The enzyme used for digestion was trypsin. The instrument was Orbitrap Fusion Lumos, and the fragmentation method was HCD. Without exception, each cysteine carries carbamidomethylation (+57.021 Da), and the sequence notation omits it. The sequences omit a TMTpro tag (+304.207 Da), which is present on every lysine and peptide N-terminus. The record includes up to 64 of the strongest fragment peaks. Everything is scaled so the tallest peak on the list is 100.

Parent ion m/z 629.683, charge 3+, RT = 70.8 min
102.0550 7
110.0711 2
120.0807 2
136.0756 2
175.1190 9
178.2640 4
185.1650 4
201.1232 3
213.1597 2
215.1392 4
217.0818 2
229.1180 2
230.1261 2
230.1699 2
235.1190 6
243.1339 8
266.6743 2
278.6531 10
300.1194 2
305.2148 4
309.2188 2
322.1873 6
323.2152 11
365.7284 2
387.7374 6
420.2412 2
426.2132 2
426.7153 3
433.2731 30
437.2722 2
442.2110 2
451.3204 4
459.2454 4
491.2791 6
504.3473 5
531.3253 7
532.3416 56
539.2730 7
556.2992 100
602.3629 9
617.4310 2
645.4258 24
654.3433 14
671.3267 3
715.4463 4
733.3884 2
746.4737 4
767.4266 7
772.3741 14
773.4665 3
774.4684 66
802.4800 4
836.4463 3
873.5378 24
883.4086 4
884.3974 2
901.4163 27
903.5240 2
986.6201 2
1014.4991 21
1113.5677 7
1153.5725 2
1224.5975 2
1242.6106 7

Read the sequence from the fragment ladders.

The precursor at m/z 629.683, charge 3+, has a neutral mass of 1886.027 Da.

y ladder from the C-terminus, baseline water + proton = 19.018:
y1 175.1190: +156.1012 = R
y2 322.1873: +147.0683 = F
y3 459.2454: +137.0581 = H
y4 556.2992: +97.0538 = P
y5 671.3267: +115.0275 = D
y6 772.3741: +101.0474 = T
y7 901.4163: +129.0422 = E
y8 1014.4991: +113.0828 = L/I
y9 1113.5677: +99.0686 = V
y10 1242.6106: +129.0429 = E
Interval from the last y ion to the full peptide (MH+): 644.42 = a gap (residues unknown)

b ions read from the N-terminal end; the starting point is a proton (1.007):
b1 433.2731: +432.2658 = Q with the terminal +304.21
b2 532.3416: +99.0685 = V
b3 645.4258: +113.0842 = L/I
b4 774.4684: +129.0426 = E
b5 873.5378: +99.0694 = V
b6 986.6201: +113.0823 = L/I

The sequence assigned to this spectrum is QVIEVLETDPHFR, and its computed mass is 1886.022 Da. Telling L from I takes more than these masses.

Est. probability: 99%
Ion assignments:
  102.0550 immonium E
  110.0711 immonium H
  120.0807 immonium F
  175.1190 y1+
  185.1650 internal-VI-CO
  201.1232 internal-EV-CO
  213.1597 internal-VI
  215.1392 internal-IE-CO
  217.0818 internal-TD
  229.1180 internal-EV
  230.1261 y3++
  235.1190 internal-PH
  243.1339 internal-IE
  278.6531 y4++
  305.2148 intact tag
  322.1873 y2+
  433.2731 b1+
  459.2454 y3+
  504.3473 a2+
  532.3416 b2+
  539.2730 y4-NH3+
  556.2992 y4+
  617.4310 a3+
  645.4258 b3+
  671.3267 y5+
  746.4737 a4+
  772.3741 y6+
  774.4684 b4+
  873.5378 b5+
  883.4086 y7-H2O+
  884.3974 y7-NH3+
  901.4163 y7+
  986.6201 b6+
  1014.4991 y8+
  1113.5677 y9+
  1224.5975 y10-H2O+
  1242.6106 y10+
Probable co-eluting peptide: DAYISETSIAGSVLR [z=3] - b2+ 491.2791, y5+ 531.3253, y6+ 602.3629, b3+ 654.3433, y7+ 715.4463, b4+ 767.4266, y8+ 802.4800, y9+ 903.5240